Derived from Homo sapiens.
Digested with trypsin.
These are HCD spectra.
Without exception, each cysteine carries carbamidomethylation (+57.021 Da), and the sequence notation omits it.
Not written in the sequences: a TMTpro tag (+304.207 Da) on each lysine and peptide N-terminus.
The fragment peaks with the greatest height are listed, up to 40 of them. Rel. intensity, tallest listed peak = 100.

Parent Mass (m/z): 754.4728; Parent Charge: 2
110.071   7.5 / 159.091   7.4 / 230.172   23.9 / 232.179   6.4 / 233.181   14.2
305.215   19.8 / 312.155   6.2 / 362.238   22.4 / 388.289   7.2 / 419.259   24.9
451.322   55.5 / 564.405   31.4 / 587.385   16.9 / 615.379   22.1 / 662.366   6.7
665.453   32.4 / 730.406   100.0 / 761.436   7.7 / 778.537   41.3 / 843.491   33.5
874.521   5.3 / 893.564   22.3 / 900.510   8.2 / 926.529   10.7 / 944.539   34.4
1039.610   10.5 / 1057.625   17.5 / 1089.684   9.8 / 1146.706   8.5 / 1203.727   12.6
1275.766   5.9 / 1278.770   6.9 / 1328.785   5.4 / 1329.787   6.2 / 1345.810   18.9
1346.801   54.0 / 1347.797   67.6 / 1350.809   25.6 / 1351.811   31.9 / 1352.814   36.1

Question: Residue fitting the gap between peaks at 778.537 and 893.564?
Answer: Gap 115.027: aspartate (D), residue mass 115.027.

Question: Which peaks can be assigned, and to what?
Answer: {"y1": 451.322, "y2": 564.405, "y3": 665.453, "y4": 778.537, "y5": 893.564, "y7": 1089.684, "y8": 1146.706, "b1": 362.238, "b2": 419.259, "b4": 615.379, "b5": 730.406, "b6": 843.491, "b7": 944.539, "b8": 1057.625, "b7-H2O": 926.529, "b8-H2O": 1039.610, "a4": 587.385, "internal-PVD": 312.155, "tag ion": 305.215}

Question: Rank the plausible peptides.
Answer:
1. GGPVDLTLK, 0.99

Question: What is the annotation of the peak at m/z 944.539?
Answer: The identity of the m/z 944.539 peak is b7: the first 7 residues (GGPVDLT), charge 1+.

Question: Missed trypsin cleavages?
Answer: Count: 0.